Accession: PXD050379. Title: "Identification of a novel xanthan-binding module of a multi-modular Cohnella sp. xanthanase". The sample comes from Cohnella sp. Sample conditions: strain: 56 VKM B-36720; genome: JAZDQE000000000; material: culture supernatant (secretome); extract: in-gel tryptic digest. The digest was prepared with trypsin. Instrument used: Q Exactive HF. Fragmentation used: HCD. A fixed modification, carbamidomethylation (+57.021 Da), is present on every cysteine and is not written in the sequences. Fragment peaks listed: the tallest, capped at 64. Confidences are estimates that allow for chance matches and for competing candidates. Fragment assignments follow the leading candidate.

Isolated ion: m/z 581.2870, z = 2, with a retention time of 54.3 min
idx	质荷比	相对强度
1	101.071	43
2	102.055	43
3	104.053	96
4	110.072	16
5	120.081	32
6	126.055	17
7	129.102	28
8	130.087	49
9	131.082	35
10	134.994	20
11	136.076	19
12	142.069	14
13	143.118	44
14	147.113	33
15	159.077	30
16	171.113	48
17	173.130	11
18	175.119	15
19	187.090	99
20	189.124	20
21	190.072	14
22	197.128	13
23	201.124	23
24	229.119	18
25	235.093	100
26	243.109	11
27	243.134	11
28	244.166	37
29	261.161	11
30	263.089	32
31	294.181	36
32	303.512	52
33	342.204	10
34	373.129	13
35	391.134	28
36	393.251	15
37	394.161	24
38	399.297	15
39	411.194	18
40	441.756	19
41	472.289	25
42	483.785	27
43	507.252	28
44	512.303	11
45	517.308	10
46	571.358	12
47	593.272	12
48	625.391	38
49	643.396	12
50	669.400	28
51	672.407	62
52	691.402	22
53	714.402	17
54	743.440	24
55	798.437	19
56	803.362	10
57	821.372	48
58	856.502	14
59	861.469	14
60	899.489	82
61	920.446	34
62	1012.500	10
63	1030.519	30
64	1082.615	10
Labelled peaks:
147.113 → y1 +K
294.181 → y2 +F
393.251 → y3 +V
669.400 → y5 +YL
798.437 → y6 +E
899.489 → y7 +T
1030.519 → y8 +M
263.089 → b2 +MM
129.102 → y1-H2O
130.087 → y1-NH3
507.252 → y8-NH3++
235.093 → a2
394.161 → internal TEY
102.055 → imm. E
104.053 → imm. M
120.081 → imm. F
136.076 → imm. Y
Peptide: MMTEYLVFK
Estimated confidence: secure
Modifications: none
Calculated mass: 1160.5610 Da
Precursor error: -1.3 ppm
Intensity explained: 38%
Measured neutral mass: 1160.559 Da